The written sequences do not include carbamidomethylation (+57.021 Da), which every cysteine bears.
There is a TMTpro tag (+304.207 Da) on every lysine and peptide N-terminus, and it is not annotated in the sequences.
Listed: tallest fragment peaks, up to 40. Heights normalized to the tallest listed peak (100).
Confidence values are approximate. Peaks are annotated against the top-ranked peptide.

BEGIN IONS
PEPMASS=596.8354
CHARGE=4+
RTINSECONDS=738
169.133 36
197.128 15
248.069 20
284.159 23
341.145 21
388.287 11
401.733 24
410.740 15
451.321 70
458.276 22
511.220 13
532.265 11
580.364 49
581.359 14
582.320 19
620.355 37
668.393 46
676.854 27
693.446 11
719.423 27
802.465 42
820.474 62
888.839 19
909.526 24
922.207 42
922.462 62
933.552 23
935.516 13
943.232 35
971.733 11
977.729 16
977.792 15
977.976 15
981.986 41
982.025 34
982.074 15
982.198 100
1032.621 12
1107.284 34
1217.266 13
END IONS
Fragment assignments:
451.321 y(1)
580.364 y(2)
693.446 y(3)
909.526 y(5)
676.854 y(9)++
620.355 b(3)
719.423 b(4)
820.474 b(5)
933.552 b(6)
1032.621 b(7)
802.465 b(5)-H2O
284.159 internal-PVS
Assignment: LSDVTLVPVSCSELEK
Chance of being right: 99%
Explained intensity: 36%; Backbone bonds with an ion: 9 of 15; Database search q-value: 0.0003; Protein match: Putative hydrolase DDAH2 (DDAH2, O95865); Location: 252-267; Measured neutral mass: 2383.312 Da; Residues the ladder does not order: L1-D3, P8-C11, S12-E13

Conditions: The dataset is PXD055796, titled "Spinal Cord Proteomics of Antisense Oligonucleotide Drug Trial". Biological source: Homo sapiens. Conditions of this sample: run type: fraction series; material: spinal cord tissue; extract: high-pH reversed-phase peptide fraction; fraction: 87. Proteolysis: trypsin. Instrument and fragmentation method: Orbitrap Astral, HCD.